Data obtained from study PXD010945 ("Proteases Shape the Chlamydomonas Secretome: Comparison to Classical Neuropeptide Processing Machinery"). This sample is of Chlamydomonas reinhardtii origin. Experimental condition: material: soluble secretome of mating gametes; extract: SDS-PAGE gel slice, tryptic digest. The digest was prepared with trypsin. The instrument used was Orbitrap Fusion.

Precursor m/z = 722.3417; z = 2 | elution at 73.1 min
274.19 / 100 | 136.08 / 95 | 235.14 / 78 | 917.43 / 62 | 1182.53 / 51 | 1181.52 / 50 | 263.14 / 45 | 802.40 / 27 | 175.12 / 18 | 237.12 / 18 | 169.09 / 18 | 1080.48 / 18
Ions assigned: y1 = 175.12 | y2 = 274.19 | y7 = 802.40 | y8 = 917.43 | b2 = 263.14 | a2 = 235.14 | imm Y = 136.08
Call: VYTYDGNELDVR (99%)
Calculated monoisotopic mass: 1442.6678 Da; Precursor error: +0.7 ppm; Explained intensity: 73%; Bonds covered: 5 of 11; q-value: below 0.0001; Measured neutral mass: 1442.669 Da; Order not shown by the fragments: V1-Y2, T3-Y4, G6-D10